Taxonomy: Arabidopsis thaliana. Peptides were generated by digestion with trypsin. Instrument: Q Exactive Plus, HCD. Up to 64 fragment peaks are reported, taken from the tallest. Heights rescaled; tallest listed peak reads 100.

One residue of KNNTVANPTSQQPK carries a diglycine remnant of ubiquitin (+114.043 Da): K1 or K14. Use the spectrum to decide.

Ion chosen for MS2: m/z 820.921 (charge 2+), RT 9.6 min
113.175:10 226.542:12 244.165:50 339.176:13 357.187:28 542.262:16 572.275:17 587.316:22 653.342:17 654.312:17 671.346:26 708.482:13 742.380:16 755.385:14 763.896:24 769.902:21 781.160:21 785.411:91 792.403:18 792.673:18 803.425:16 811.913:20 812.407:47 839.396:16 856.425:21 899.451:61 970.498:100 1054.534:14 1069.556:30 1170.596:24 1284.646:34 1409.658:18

Ion(s) y2+ at 244.165, y7+ at 785.411 and y9+ at 970.498: match for K1, no match for K14. The modified residue is K1: K[+114.0429]NNTVANPTSQQPK.

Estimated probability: 0.99
Fragment matches:
| m/z | ion |
|---|---|
| 244.165 | y2+ |
| 339.176 | b2-H2O+ |
| 357.187 | b2+ |
| 572.275 | b4+ |
| 587.316 | y5+ |
| 653.342 | b5-H2O+ |
| 654.312 | b5-NH3+ |
| 671.346 | b5+ |
| 742.380 | b6+ |
| 785.411 | y7+ |
| 811.913 | prec-H2O++ |
| 812.407 | prec-NH3++ |
| 839.396 | b7-NH3+ |
| 856.425 | b7+ |
| 899.451 | y8+ |
| 970.498 | y9+ |
| 1054.534 | b9+ |
| 1069.556 | y10+ |
| 1170.596 | y11+ |
| 1284.646 | y12+ |